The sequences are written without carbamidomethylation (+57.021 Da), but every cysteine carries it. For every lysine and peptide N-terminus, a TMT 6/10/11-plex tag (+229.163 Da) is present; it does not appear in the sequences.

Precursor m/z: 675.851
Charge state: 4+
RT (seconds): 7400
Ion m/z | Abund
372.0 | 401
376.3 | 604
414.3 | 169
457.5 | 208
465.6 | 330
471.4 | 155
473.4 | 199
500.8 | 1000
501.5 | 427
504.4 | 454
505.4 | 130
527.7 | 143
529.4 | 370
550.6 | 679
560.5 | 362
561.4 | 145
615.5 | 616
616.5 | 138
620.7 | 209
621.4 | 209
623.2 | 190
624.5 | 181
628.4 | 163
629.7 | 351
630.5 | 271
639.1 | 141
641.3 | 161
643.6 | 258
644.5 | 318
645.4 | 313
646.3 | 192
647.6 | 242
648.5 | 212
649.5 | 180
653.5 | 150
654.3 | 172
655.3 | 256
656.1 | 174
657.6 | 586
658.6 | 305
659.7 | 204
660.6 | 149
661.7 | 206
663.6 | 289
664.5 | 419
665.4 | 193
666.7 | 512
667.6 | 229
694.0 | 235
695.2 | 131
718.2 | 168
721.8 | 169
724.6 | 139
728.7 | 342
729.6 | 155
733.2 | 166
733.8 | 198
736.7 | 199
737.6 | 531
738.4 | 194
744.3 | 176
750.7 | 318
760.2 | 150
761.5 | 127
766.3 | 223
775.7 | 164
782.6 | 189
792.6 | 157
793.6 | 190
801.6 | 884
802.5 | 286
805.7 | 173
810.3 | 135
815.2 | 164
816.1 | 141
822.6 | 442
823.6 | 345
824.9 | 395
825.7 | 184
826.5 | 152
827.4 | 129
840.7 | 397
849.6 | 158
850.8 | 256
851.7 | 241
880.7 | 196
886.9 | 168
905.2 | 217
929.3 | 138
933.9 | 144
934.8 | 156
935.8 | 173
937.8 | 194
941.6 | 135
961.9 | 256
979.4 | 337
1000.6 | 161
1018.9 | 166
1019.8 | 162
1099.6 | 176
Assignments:
* 376.3 = y(1)
* 504.4 = y(2)
* 664.5 = y(3)
* 941.6 = y(5)
* 694.0 = y(9)^2
* 737.6 = y(10)^2
* 560.5 = b(3)
* 1000.6 = b(7)
* 1099.6 = b(8)
* 750.7 = b(12)^2
* 880.7 = b(14)^2
* 937.8 = b(15)^2
* 414.3 = b(2)-H2O or y(4)^2
* 801.6 = b(5) or y(11)^2
* 505.4 = y(2) iso1
* 561.4 = b(3) iso1
* 665.4 = y(3) iso1
Candidate peptides: {"SDQLQQAVQSQGFINYCQK": "very high, 99%"}
Mods: only the fixed ones
Chemical formula: C111[13C]8H188N30[15N]2O37S
Monoisotopic mass: 2699.3743 Da
Matched intensity: 21%
Bonds covered: 11 of 18
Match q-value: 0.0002
Organism: Homo sapiens
Neutral mass: 2699.375 Da

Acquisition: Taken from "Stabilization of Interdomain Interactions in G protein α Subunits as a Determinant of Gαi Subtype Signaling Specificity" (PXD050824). Sampled organism(s): Homo sapiens. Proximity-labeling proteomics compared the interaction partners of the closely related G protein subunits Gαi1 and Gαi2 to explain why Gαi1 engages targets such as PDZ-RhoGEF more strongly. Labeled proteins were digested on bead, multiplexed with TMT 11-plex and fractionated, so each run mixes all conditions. The proteins underwent trypsin digestion. Acquisition details: instrument Orbitrap Fusion, fragmentation CID. Fragment masses are of low resolution, good to about 0.5 m/z.